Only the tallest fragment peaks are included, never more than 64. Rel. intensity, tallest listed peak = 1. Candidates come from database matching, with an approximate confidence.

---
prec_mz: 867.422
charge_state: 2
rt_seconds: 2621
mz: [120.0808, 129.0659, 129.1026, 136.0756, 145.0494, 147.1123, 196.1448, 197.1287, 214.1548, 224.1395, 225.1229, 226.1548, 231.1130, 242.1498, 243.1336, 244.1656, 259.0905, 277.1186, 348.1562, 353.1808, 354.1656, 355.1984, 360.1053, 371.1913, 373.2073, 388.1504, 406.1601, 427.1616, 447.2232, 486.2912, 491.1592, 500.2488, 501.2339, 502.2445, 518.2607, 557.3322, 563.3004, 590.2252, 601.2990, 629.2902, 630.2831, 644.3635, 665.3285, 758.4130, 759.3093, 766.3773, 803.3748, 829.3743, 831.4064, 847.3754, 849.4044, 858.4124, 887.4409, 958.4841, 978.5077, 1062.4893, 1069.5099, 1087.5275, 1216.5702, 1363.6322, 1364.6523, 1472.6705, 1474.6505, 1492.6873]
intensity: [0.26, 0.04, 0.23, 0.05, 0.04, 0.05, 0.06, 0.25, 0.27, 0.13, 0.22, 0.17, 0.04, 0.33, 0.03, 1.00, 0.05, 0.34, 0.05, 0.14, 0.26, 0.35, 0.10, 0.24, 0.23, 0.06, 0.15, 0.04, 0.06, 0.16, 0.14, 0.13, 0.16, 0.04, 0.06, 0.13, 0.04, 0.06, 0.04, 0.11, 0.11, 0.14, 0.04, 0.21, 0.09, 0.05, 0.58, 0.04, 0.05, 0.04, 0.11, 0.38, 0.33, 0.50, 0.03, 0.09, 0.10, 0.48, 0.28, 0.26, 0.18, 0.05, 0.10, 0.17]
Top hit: QLEFEEAENSALEPK - high, 90%
Share of listed intensity explained: 85%
Bond coverage: 14 of 14
From protein: Disintegrin and metalloproteinase domain-containing protein 21 (ADAM21, Q9UKJ8)
Residues: 184-198
Neutral mass: 1732.829 Da
Residues the ladder does not order: none
Peak annotations: y2 at 244.17; y14²⁺ at 803.37; y9 at 958.48; y10 at 1087.53; prec-H2O²⁺ at 858.41; y3-H2O at 355.20; int. EF at 277.12; y8 at 887.44; b2 at 242.15; y11 at 1216.57; a2 at 214.15; immonium F at 120.08; b3-NH3 at 354.17; y12 at 1363.63; b3 at 371.19; y1-H2O at 129.10; y3 at 373.21; b2-NH3 at 225.12; y7 at 758.41; y2-H2O at 226.15; y13 at 1492.69; y4 at 486.29; b4-NH3 at 501.23; int. EFE at 406.16; b3-H2O at 353.18; y6 at 644.36; b4-H2O at 500.25; b2-H2O at 224.14; y5 at 557.33; b5-H2O at 629.29; b5-NH3 at 630.28; y10-H2O at 1069.51; y13-H2O at 1474.65; b6-NH3 at 759.31; int. EFE-H2O at 388.15; b4 at 518.26; int. EE at 259.09; y1 at 147.11; b13-H2O at 1472.67; b7 at 847.38; b7-H2O at 829.37; int. LE at 243.13

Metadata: Source organism: Homo sapiens. The technique used to fragment the peptides was HCD.